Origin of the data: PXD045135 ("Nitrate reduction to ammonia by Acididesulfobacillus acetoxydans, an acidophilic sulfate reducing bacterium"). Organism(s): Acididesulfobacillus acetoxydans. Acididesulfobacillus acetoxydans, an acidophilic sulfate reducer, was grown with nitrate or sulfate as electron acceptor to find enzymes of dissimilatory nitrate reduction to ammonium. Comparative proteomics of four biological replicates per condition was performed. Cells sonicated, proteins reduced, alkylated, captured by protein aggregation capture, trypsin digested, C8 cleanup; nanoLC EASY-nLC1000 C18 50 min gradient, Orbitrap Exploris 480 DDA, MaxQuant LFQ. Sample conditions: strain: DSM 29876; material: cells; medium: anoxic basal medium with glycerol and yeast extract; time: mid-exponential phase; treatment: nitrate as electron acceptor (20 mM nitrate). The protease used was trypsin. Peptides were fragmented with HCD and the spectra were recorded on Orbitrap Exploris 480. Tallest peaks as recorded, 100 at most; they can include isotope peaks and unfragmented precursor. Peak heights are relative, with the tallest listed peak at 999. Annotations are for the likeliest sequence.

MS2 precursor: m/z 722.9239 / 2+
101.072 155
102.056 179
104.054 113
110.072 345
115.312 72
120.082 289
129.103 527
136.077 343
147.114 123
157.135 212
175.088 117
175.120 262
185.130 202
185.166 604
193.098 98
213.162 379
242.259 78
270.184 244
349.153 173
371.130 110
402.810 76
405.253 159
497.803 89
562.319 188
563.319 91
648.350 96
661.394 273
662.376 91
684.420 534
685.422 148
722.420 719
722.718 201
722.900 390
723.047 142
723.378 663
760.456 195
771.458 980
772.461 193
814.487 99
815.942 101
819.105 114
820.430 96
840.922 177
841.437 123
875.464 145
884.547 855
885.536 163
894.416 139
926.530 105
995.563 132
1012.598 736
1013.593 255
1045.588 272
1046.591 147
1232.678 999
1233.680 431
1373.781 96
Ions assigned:
175.120  y1
684.420  y5
771.458  y6
884.547  y7
1012.598  y8
1232.678  y10
213.162  b2
270.184  b3
995.563  y8-NH3
497.803  y8-H2O^2+
185.166  a2
349.153  GYQ internal
101.072  immonium Q
136.077  immonium Y
685.422  y5 M+1
772.461  y6 M+1
1013.593  y8 M+1
1233.680  y10 M+1
Peptide matches:
1. LVGYQLSPLLWR (prob. 0.99)
Modified residues: none | Elemental formula: C70H109N17O16 | Theoretical neutral mass: 1443.8238 Da | Cleavages seen: 7 of 11 | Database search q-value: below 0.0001 | Organism: Acididesulfobacillus acetoxydans | Precursor neutral mass: 1443.833 Da | Order taken from the database: L1-V2, P8-W11